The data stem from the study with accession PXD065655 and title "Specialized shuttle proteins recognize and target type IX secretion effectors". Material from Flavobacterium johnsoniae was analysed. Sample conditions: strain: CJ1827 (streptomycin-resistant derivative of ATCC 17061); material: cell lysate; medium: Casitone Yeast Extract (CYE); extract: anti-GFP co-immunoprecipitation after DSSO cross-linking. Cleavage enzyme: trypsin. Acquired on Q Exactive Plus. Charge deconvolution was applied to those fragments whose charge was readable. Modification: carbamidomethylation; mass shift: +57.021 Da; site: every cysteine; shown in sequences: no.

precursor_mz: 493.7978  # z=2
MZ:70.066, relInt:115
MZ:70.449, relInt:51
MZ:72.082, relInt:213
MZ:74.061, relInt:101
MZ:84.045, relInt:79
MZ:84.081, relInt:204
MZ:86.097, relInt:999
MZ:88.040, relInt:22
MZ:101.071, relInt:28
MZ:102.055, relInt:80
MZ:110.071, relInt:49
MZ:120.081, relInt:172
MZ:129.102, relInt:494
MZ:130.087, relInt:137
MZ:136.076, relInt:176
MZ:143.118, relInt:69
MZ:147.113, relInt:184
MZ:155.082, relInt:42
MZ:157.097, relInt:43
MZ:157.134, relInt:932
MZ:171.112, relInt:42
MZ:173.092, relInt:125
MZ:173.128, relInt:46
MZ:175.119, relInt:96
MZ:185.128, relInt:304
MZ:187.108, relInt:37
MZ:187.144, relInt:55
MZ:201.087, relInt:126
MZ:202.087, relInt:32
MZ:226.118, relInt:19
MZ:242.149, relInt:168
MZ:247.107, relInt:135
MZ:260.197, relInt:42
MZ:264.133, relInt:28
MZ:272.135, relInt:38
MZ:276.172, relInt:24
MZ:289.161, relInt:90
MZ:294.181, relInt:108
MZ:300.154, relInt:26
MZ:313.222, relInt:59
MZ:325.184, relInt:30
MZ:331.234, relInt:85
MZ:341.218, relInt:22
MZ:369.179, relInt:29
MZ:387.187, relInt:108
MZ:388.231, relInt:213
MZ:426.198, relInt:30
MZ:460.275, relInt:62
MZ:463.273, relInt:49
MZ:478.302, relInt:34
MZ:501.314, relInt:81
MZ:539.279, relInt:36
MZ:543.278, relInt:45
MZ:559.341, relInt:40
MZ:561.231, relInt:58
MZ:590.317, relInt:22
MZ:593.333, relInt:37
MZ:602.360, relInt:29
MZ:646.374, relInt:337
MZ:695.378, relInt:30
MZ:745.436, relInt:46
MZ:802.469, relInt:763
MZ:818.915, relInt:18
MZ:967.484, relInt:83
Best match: ALGVSVEAIK
Chance of being right: 50%
Runners-up: ALGVSVEALK (prob. 50%)
Neutral mass: 985.581 Da
Peak annotations (best match): y1 +K = 147.113, y2 +I = 260.197, y3 +A = 331.234, y4 +E = 460.275, y5 +V = 559.341, y6 +S = 646.374, y7 +V = 745.436, y8 +G = 802.469, b2 +AL = 185.128, b3 +G = 242.149, b4 +V = 341.218, y1-H2O = 129.102, y1-NH3 = 130.087, y3-H2O = 313.222, a2 = 157.134, LG-CO internal = 143.118, GV internal = 157.097, LG internal = 171.112, EA-CO internal = 173.092, VS internal = 187.108, EA internal = 201.087, VEA internal = 300.154, SVEA internal = 387.187, Imm-V = 72.082, Imm-E-H2O = 84.045, Imm-K-NH3 = 84.081, Imm-L/I = 86.097, Imm-E = 102.055